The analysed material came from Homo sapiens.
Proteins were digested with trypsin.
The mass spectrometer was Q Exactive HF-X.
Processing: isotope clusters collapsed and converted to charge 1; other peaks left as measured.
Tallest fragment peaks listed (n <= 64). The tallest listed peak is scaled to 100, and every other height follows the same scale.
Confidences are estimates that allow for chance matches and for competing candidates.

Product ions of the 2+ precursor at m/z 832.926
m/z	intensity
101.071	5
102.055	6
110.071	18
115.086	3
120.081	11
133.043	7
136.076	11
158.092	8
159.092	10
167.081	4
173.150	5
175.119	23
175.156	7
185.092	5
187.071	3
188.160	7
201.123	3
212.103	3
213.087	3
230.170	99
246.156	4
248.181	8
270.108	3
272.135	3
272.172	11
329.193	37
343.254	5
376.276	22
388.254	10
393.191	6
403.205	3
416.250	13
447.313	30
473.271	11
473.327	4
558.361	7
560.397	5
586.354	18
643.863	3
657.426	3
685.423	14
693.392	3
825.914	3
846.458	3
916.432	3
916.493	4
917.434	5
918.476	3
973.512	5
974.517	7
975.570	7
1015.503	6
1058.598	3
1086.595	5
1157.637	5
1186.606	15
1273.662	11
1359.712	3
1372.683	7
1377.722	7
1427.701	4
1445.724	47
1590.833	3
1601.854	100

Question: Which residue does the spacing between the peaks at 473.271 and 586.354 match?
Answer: The peaks are 113.083 apart, matching leucine or isoleucine (L/I) with residue mass 113.084.

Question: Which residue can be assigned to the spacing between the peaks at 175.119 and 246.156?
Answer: A residue mass of 71.037, that of alanine (A), matches the observed gap of 71.037.

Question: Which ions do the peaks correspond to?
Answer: y1 +R 175.119; y2 +A 246.156; y3 +M[Oxidation] 393.191; b1 +[TMT6plex]-W 416.250; b2 +G 473.271; b3 +L 586.354; b4 +V 685.423; b6 +C[Carbamidomethyl]A 916.493; b7 +G 973.512; b8 +L 1086.595; b9 +A 1157.637; y1-NH3 158.092; y3-CH4SO 329.193; y9-CH4SO 916.432; y10-CH4SO 1015.503; a1 388.254; a3 558.361; a4 657.426; a8 1058.598; immonium C(cam) 133.043; immonium W 159.092; intact tag 230.170

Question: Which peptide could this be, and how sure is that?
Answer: [TMT6plex]-WGLVC[Carbamidomethyl]AGLADM[Oxidation]AR [high]